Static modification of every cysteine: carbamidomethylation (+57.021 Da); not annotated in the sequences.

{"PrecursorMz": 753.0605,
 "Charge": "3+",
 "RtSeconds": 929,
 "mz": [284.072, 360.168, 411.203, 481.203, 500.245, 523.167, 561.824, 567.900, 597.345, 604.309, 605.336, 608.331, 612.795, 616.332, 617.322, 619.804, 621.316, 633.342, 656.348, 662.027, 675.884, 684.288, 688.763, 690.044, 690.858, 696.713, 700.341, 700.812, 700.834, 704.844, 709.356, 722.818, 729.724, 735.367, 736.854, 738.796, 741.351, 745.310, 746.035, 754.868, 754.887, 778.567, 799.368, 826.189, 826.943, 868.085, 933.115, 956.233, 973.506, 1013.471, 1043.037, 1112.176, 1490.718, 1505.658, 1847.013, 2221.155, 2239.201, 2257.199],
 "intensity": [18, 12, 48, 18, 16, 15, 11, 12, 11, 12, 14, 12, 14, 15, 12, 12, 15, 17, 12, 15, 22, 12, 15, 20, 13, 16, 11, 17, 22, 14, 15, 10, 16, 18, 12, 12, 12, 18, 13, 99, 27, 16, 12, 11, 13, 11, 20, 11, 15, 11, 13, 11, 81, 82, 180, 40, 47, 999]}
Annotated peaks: 1847.013 [y16] | 1043.037 [y18^2] | 411.203 [b4] | 973.506 [b18^2]
Candidate: ATTHPVVSDKLSDKSHIEHR
ID confidence: 60%
Neutral mass: 2256.160 Da

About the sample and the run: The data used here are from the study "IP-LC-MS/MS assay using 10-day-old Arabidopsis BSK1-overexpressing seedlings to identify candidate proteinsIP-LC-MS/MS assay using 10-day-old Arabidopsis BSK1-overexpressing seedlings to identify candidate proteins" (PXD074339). This one is from Arabidopsis thaliana. Recorded for this sample: material: seedlings; time: 10 days; extract: anti-GFP immunoprecipitation. Cleavage enzyme: trypsin. The instrument in this experiment was timsTOF Pro; ions were fragmented by CID.